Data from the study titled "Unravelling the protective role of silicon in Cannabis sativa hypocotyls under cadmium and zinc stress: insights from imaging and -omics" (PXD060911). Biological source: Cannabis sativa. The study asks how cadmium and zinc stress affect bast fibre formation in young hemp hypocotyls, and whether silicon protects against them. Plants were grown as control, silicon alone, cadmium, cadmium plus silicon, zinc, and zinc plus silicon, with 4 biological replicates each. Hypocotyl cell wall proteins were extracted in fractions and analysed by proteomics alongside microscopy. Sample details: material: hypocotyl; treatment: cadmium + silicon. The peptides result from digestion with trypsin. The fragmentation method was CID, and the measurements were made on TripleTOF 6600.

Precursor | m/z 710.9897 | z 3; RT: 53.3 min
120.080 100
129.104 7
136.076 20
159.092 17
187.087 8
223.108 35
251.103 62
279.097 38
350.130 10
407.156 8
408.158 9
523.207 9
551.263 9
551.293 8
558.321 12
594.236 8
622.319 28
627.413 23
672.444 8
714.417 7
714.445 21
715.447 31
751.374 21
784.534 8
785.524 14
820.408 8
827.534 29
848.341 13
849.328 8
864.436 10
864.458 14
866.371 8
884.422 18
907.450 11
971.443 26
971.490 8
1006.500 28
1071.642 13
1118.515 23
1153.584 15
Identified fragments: 551.293: y5, 622.319: y6 +A, 884.422: y8 +DF, 971.443: y9 +S, 1118.515: y10 +F, 251.103: b2 +SY, 523.207: b5 +SNA, 866.371: b8 +QNT, 558.321: y6-CH4SO, 751.374: y7-H2O, 907.450: y9-CH4SO, 848.341: b8-H2O, 849.328: b8-NH3, 223.108: a2, 120.080: immonium F, 136.076: immonium Y
Possible identities: {"SYSNAQNTFFSDFASAM[+15.9949]VK": "90%"}
Molecular formula: C94H135N23O32S; Backbone bonds with an ion: 8 of 18; Measured neutral mass: 2129.947 Da; Residues whose order the peaks leave open: S1-Y2, S3-A5, Q6-T8, D12-F13, S15-K19